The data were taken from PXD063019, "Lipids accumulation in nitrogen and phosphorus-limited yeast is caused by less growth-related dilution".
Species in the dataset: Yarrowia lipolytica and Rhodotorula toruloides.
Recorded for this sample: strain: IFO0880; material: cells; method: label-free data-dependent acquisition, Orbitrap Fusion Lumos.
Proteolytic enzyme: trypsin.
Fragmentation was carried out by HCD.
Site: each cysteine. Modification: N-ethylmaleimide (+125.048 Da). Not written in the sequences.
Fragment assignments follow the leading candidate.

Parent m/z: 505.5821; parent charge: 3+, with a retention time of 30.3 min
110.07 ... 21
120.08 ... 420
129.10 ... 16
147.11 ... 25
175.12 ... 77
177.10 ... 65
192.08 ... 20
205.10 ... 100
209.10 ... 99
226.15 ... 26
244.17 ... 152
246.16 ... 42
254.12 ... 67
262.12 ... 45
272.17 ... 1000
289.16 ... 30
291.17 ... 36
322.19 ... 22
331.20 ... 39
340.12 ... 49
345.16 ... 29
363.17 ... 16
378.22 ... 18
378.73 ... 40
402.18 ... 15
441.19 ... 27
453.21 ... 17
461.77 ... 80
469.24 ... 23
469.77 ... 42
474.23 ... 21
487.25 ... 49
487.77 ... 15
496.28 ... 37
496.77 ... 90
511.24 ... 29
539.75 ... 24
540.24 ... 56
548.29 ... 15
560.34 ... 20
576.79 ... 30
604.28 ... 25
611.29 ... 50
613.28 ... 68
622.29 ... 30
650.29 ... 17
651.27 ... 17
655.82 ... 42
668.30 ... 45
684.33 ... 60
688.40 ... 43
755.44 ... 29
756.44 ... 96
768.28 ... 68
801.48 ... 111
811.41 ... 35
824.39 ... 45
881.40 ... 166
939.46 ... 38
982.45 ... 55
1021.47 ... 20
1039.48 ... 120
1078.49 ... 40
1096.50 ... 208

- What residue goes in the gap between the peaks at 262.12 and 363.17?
  Delta = 101.05; match: threonine (T) (residue mass 101.05).

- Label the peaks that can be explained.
  175.12 y1 +R, 272.17 y2 +P, 474.23 y4 +SD, 611.29 y5 +H, 811.41 y7 +SI, 939.46 y8 +Q, 576.79 y11(2+) +GGV, 655.82 y13(2+) +GT, 684.33 y14(2+) +G, 205.10 b2 +FG, 262.12 b3 +G, 363.17 b4 +T, 622.29 b13(2+), 345.16 b4-H2O, 402.18 b5-H2O, 613.28 b13-H2O(2+), 177.10 a2, 340.12 int. HSD, 453.21 int. IHSD, 110.07 imm. H, 120.08 imm. F

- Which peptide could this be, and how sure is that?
  FGGTGGVQSIHSDPR 0.99
Probable co-eluting peptide: AHLQSLNVK, 2+, precursor 505.29. Ions: 147.11 y1, 209.10 b2, 322.19 b3, 560.34 y5, 688.40 y6, 801.48 y7